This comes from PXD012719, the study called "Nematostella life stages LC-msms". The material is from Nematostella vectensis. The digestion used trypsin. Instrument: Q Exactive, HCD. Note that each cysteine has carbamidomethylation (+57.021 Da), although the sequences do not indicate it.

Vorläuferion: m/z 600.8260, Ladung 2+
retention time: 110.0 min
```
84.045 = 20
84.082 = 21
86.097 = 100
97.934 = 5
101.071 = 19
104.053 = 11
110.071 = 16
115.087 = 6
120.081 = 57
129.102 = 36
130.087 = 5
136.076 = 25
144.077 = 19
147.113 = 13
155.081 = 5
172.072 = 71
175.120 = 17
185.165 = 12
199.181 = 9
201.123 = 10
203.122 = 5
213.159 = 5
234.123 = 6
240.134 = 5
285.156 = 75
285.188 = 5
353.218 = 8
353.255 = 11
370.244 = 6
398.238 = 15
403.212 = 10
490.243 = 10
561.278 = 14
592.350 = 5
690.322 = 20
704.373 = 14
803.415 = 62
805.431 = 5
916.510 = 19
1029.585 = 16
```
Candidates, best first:
- (carb)-QLIIEASPMR [90%]
Modifications: carbamylation on the N-terminus | Explained intensity: 63% | Bond coverage: 8 of 9
Peak annotations:
y_1 175.120
y_3 403.212
y_4 490.243
y_5 561.278
y_6 690.322
y_7 803.415
y_8 916.510
y_9 1029.585
b_1 172.072
b_2 285.156
b_3 398.238
a_1 144.077
a_3 370.244
imm. E-H2O 84.045
imm. L/I 86.097
imm. Q 101.071
imm. M 104.053